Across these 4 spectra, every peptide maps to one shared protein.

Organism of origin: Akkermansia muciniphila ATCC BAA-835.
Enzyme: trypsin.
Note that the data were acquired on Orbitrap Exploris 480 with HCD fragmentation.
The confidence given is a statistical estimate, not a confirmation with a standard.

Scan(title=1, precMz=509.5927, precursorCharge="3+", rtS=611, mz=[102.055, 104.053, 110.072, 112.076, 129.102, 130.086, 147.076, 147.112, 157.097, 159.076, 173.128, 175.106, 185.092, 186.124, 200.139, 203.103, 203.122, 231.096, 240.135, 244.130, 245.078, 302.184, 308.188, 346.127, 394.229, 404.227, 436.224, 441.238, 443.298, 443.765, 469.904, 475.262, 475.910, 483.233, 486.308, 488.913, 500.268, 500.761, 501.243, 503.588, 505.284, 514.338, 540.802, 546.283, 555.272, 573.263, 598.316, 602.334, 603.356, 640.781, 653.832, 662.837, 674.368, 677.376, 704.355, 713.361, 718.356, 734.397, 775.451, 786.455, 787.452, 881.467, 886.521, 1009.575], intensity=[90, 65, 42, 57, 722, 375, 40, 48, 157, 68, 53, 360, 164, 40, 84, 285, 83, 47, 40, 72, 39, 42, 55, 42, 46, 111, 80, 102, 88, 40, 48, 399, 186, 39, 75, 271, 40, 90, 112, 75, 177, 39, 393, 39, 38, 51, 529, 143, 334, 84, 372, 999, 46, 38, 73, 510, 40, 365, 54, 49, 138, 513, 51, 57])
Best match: TTEDAKFMKAQTR [99%]
Interpreted peaks: 102.055: imm E, 104.053: imm M, 175.106: a2, 185.092: b2-H2O, 200.139: internal-AK, 203.103: b2, 231.096: internal-TE, 245.078: internal-ED, 302.184: y5 2+, 346.127: internal-TED, 404.227: y3, 441.238: y7 2+, 475.262: y4, 475.910: y12 3+, 503.588: p-H2O 3+, 505.284: y8 2+, 540.802: y9 2+, 598.316: y10 2+, 603.356: y5, 653.832: y11-H2O 2+, 662.837: y11 2+, 704.355: y12-H2O 2+, 713.361: y12 2+, 734.397: y6, 881.467: y7

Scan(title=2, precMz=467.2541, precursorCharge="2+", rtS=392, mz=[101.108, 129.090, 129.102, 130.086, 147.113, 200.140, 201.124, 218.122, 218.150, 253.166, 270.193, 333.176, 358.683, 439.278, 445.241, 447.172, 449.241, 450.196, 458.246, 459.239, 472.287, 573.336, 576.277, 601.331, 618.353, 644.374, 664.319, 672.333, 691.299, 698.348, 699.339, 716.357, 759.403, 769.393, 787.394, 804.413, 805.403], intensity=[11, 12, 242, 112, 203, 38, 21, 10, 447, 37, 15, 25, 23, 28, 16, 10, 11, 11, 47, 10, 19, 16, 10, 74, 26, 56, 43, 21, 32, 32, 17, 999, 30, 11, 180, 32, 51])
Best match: LRTTEDAK [99%]
Interpreted peaks: 101.108: imm K, 129.102: y1-H2O, 130.086: y1-NH3, 147.113: y1, 200.140: y2-H2O, 201.124: y2-NH3, 218.150: y2, 253.166: b2-NH3, 270.193: b2, 333.176: y3, 358.683: b6 2+, 447.172: internal-TTED, 458.246: p-H2O 2+, 472.287: b4, 573.336: a5, 601.331: b5, 664.319: y6, 698.348: b6-H2O, 716.357: b6, 759.403: a7, 787.394: b7

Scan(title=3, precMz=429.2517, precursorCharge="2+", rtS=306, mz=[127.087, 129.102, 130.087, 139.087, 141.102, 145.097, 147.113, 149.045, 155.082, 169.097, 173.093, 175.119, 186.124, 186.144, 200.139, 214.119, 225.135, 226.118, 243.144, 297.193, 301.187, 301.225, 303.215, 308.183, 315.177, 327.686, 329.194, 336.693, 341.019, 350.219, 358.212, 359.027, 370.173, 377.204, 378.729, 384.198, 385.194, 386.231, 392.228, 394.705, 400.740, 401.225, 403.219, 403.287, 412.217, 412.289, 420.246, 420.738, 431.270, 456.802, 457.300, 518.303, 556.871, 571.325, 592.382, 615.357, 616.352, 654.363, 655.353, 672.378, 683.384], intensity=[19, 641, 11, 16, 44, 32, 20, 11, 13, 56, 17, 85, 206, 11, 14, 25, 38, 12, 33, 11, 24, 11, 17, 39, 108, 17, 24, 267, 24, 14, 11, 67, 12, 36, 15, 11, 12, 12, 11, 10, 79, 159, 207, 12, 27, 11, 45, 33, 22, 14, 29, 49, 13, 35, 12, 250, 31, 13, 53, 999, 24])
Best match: GKGPSQKR [99%]
Interpreted peaks: 127.087: internal-GP-CO, 155.082: internal-GP, 169.097: b2-NH3, 175.119: y1, 186.124: b2, 214.119: b5 2+, 225.135: b3-H2O, 226.118: b3-NH3, 243.144: b3, 303.215: y2, 308.183: y5 2+, 327.686: y6-H2O 2+, 336.693: y6 2+, 370.173: internal-GPSQ, 392.228: y7-NH3 2+, 400.740: y7 2+, 420.246: p-H2O 2+, 420.738: p-NH3 2+, 431.270: y3, 518.303: y4, 615.357: y5, 654.363: y6-H2O, 655.353: y6-NH3, 672.378: y6, 683.384: b7

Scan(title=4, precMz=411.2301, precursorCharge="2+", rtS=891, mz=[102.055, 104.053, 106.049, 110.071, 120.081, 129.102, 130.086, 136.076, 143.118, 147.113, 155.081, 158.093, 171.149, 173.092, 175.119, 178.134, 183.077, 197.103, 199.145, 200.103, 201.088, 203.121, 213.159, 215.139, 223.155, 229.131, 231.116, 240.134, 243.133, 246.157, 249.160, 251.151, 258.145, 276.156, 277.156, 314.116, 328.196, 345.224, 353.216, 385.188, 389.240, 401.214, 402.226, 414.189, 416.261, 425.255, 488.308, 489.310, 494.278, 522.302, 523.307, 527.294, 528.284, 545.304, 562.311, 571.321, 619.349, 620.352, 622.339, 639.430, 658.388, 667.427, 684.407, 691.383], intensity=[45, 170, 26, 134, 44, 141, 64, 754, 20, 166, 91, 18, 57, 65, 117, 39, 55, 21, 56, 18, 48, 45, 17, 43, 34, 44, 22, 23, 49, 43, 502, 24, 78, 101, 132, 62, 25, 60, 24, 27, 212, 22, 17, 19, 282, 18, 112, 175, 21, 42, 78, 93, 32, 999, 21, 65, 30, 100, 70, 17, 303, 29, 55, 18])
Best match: YLEAVAR [99%]
Interpreted peaks: 102.055: imm E, 136.076: imm Y, 158.093: y1-NH3, 173.092: internal-EA-CO, 175.119: y1, 183.077: internal-EA-H2O, 201.088: internal-EA, 215.139: internal-LE-CO, 229.131: y2-NH3, 243.133: internal-LE, 246.157: y2, 249.160: a2, 277.156: b2, 328.196: y3-NH3, 345.224: y3, 402.226: p-H2O 2+, 416.261: y4, 527.294: y5-H2O, 545.304: y5, 658.388: y6

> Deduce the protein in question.
Beta-galactosidase (Amuc_0771, B2UQ71).

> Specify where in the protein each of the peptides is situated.
LRTTEDAK (162-169), TTEDAKFMKAQTR (164-176), YLEAVAR (177-183), GKGPSQKR (539-546).

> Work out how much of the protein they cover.
Residue count: 30 covered of 643 total (5%).